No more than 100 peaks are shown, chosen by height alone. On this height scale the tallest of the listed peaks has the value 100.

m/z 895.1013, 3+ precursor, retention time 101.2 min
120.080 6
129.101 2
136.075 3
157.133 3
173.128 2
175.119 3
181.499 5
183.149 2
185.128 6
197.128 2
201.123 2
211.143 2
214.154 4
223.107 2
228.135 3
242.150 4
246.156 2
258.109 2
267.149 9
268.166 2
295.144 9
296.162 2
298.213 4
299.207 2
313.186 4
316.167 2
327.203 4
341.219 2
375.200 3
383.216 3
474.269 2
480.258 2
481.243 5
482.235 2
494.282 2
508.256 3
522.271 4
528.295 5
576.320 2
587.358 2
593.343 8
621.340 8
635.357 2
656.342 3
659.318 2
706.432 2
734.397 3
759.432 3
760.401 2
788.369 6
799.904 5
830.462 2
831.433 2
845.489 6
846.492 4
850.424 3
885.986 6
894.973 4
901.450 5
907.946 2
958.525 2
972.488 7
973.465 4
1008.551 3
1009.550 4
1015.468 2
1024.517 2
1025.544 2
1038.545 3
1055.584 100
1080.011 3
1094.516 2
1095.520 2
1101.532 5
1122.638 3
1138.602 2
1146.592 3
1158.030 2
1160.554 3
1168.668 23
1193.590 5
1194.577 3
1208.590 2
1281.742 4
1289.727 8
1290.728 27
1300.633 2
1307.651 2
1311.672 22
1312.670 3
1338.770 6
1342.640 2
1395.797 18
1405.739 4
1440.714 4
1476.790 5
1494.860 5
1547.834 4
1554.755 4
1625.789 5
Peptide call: ALLAGVESDMAANEPLEAIEEFHAR [fairly high]
Calculated monoisotopic mass: 2682.2959 Da; Precursor mass error: -5.2 ppm; Matched intensity: 19%; Cleavages seen: 16 of 24; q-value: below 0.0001; Protein match: DEAD/DEAH box helicase domain-containing protein (TGME49_294350, A0A125YTI6); Species: Toxoplasma gondii
Peak assignments: y11 = 1311.672 | y8 = 972.488 | b2 = 185.128 | y6 = 788.369 | imm. F = 120.080 | y9 = 1101.532 | y14 = 1625.789 | y7 = 901.450 | b3 = 298.213 | y13 = 1554.755 | y12 = 1440.714 | a2 = 157.133 | y1 = 175.119 | y3 = 383.216 | y11 isotope = 1312.670 | y11^2 = 656.342 | y2 = 246.156 | y5 = 659.318 | y18^2 = 1015.468 | y21^2 = 1158.030
Likely co-fragmented peptide: FFVGGIIPQATELQIR (2+, m/z 895.00): b2 = 295.144 | b5 = 508.256 | b6 = 621.340 | y6 = 759.432 | y8 = 958.525 | y9 = 1055.584 | y10 = 1168.668 | y12 = 1338.770 | y13 = 1395.797 | y14 = 1494.860

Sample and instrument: Sample organism: Toxoplasma gondii ME49. Sample conditions: strain: ME49; extract: in-gel tryptic digest. The protein sample was treated with trypsin for digestion. Instrument for these spectra: Orbitrap Eclipse.